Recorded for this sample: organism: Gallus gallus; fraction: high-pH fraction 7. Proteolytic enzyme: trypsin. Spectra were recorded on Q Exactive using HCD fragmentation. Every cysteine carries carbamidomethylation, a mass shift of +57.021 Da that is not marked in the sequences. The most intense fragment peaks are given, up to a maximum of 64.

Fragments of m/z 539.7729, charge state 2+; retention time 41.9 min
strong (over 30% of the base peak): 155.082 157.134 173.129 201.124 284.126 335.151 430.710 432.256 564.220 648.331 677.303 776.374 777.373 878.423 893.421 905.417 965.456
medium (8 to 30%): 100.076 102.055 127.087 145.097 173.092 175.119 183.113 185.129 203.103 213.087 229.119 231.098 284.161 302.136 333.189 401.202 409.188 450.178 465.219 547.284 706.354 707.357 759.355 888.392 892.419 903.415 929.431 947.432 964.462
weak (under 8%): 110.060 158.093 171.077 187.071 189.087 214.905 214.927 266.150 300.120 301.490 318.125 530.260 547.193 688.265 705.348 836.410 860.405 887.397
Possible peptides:
1. ISTETDVSAR: near certain
Molecular formula: C43H75N13O19
Calculated mass: 1077.5302 Da
Mass error: +1.0 ppm
Share of listed intensity explained: 40%
Bonds covered: 8 of 9
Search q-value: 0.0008
Precursor neutral mass: 1077.531 Da
Fragment annotation: immonium E = 102.055 | y1-NH3 = 158.093 | a2 = 173.129 | y1 = 175.119 | b2-H2O = 183.113 | b2 = 201.124 | b3-H2O = 284.161 | y3 = 333.189 | y8-H2O^2+ = 430.710 | y4 = 432.256 | y5-NH3 = 530.260 | y5 = 547.284 | y6 = 648.331 | y7 = 777.373 | y8-H2O = 860.405 | y8 = 878.423 | y9 = 965.456
Looks chimeric with: ATEVLNDCR, 2+, precursor 539.25. Ions: b2 = 173.092 | b3 = 302.136 | y2 = 335.151 | b4 = 401.202 | y3 = 450.178 | y4 = 564.220 | y5 = 677.303 | y6 = 776.374 | y7 = 905.417